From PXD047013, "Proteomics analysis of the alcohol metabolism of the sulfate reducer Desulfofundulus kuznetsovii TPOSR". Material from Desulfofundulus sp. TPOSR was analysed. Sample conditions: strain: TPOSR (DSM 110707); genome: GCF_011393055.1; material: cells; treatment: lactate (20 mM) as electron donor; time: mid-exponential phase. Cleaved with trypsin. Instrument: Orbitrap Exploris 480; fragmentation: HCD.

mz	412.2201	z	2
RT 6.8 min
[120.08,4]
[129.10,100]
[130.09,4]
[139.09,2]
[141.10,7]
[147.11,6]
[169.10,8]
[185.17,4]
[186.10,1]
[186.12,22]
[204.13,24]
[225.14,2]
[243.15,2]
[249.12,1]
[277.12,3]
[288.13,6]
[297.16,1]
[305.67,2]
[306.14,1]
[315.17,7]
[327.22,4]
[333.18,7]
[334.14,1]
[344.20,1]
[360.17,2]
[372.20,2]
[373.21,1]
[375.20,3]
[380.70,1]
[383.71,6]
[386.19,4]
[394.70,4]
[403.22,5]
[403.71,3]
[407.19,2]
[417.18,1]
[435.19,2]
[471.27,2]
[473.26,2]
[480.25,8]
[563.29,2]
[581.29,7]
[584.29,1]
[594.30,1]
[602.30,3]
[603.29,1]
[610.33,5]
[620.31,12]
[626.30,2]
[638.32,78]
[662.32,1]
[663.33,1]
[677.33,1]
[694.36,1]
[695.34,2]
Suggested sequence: GKGTFEGK, 0.99
Modifications: none
Calculated monoisotopic mass: 822.4236 Da
Matched intensity: 85%
Backbone bonds with an ion: 7 of 7
Precursor neutral mass: 822.426 Da
Explained peaks:
[120.08,4] "immonium F"
[129.10,100] "y1-H2O"
[130.09,4] "y1-NH3"
[139.09,2] "?"
[141.10,7] "?"
[147.11,6] "y1"
[169.10,8] "b2-NH3"
[185.17,4] "?"
[186.10,1] "?"
[186.12,22] "b2"
[204.13,24] "y2"
[225.14,2] "b3-H2O"
[243.15,2] "b3"
[249.12,1] "int. TF"
[277.12,3] "int. FE"
[288.13,6] "int. GTF-H2O"
[297.16,1] "?"
[305.67,2] "?"
[306.14,1] "int. GTF"
[315.17,7] "y3-H2O"
[327.22,4] "?"
[333.18,7] "y3"
[334.14,1] "int. FEG"
[344.20,1] "?"
[360.17,2] "?"
[372.20,2] "?"
[373.21,1] "?"
[375.20,3] "y7-NH3 2+"
[380.70,1] "?"
[383.71,6] "y7 2+"
[386.19,4] "?"
[394.70,4] "?"
[403.22,5] "parent-H2O 2+"
[403.71,3] "parent-NH3 2+"
[407.19,2] "?"
[417.18,1] "?"
[435.19,2] "int. GTFE"
[471.27,2] "?"
[473.26,2] "?"
[480.25,8] "y4"
[563.29,2] "y5-H2O"
[581.29,7] "y5"
[584.29,1] "?"
[594.30,1] "?"
[602.30,3] "b6-H2O"
[603.29,1] "?"
[610.33,5] "?"
[620.31,12] "b6"
[626.30,2] "?"
[638.32,78] "y6"
[662.32,1] "?"
[663.33,1] "?"
[677.33,1] "b7"
[694.36,1] "?"
[695.34,2] "?"